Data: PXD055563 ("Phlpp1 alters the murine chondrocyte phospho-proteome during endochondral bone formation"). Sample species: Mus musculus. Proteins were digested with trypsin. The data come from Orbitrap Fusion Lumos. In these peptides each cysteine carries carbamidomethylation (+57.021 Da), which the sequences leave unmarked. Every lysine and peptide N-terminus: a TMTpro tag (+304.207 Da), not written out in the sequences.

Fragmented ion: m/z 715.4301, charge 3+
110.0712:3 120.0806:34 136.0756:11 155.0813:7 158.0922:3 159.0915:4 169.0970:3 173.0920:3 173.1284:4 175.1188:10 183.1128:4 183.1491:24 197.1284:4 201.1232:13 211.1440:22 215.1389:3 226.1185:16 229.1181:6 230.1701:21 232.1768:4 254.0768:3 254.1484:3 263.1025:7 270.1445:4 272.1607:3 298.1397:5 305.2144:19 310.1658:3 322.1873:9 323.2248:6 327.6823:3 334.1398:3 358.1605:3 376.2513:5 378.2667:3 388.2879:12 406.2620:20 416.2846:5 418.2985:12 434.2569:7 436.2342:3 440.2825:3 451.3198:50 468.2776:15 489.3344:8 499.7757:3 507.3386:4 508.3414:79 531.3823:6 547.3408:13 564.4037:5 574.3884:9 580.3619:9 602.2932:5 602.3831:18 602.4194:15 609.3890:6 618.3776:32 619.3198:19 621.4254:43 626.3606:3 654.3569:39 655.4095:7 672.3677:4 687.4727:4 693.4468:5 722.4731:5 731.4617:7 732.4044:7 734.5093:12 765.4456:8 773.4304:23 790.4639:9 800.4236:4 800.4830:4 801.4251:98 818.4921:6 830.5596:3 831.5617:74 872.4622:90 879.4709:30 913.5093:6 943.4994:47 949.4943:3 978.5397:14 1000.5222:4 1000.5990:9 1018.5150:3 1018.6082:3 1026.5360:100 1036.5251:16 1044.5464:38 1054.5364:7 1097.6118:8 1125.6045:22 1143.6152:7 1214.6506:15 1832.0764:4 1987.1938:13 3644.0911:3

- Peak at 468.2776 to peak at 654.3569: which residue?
  The residue mass of tryptophan (W) is 186.0793, which matches the gap of 186.0793.

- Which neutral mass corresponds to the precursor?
  2143.268 Da; that is (m/z − 1.00728) times 3.

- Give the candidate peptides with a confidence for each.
  1. YWFAATVAVPLIGK 99%

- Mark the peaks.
  1026.5360 -> b6-H2O+, 801.4251 -> b3+, 872.4622 -> b4+, 508.3414 -> y2+, 831.5617 -> y5+, 451.3198 -> y1+, 943.4994 -> b5+, 621.4254 -> y3+, 654.3569 -> b2+, 1044.5464 -> b6+, 120.0806 -> Imm-F, 183.1491 -> internal-PL-CO, 773.4304 -> a3+, 1125.6045 -> b7-H2O+, 211.1440 -> internal-PL, 305.2144 -> tag ion, 468.2776 -> b1+, 1214.6506 -> b8+, 201.1232 -> internal-TV, 734.5093 -> y4+, 136.0756 -> Imm-Y, 155.0813 -> internal-AT-H2O, 1143.6152 -> b7+, 416.2846 -> y5++, 173.1284 -> internal-TV-CO, 159.0915 -> Imm-W, 183.1128 -> internal-TV-H2O, 197.1284 -> internal-VP, 173.0920 -> internal-AT, 626.3606 -> a2+, 254.1484 -> internal-ATV-H2O, 440.2825 -> a1+, 272.1607 -> internal-ATV

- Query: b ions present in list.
  b1, b2, b3, b4, b5, b6, b7 and b8.

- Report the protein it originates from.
  Derlin-1 (Derl1, Q99J56), residues 17 to 30.

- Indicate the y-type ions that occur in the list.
  y1, y2, y3, y4 and y5.